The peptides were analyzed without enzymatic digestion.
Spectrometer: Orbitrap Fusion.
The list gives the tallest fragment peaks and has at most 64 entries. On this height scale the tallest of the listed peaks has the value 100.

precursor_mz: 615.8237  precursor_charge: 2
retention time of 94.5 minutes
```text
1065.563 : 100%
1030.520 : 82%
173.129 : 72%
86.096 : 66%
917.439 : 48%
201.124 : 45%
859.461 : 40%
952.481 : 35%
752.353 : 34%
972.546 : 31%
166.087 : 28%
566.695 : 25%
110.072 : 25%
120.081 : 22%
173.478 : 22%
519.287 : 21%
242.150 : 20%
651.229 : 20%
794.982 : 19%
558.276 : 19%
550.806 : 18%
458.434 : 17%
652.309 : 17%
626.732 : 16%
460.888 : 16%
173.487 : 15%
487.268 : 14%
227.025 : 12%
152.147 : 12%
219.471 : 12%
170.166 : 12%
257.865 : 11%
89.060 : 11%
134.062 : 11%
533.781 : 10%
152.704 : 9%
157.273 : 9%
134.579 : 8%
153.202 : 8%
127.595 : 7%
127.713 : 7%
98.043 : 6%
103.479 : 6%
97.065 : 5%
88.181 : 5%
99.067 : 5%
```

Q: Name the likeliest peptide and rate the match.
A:
* SLIDESVHALF (0.99)

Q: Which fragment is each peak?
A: [(86.096, "L/I immonium"), (110.072, "H immonium"), (120.081, "F immonium"), (166.087, "y1"), (173.129, "a2"), (201.124, "b2"), (487.268, "y4"), (558.276, "b5"), (917.439, "y8"), (952.481, "b9"), (1030.520, "y9"), (1065.563, "b10")]